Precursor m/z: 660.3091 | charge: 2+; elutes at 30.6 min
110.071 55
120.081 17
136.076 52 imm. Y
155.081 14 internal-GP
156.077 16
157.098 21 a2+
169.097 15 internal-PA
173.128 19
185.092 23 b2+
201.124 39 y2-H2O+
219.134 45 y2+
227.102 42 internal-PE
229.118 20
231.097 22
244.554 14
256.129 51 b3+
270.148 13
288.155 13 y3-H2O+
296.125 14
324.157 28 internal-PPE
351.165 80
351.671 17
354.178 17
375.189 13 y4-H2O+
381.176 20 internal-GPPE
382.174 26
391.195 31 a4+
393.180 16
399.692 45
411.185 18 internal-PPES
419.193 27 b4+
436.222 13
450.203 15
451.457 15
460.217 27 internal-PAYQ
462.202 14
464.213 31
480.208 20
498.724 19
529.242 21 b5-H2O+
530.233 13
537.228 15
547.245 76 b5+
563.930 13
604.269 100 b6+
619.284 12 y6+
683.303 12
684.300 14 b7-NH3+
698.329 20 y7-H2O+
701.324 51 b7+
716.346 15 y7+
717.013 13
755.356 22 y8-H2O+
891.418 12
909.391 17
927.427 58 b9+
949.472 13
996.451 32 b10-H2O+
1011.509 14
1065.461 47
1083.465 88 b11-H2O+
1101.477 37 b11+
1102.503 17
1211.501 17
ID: SPAYQGPPESSLS
Match confidence: confident
Runners-up: none close
Monoisotopic mass: 1318.6041 Da
Backbone bonds with an ion: 8 of 12
Order not shown by the fragments: S1-P2, P8-E9, L12-S13

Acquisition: Sample details: run type: standard. Fragmentation was done with HCD. Source: synthetic peptides.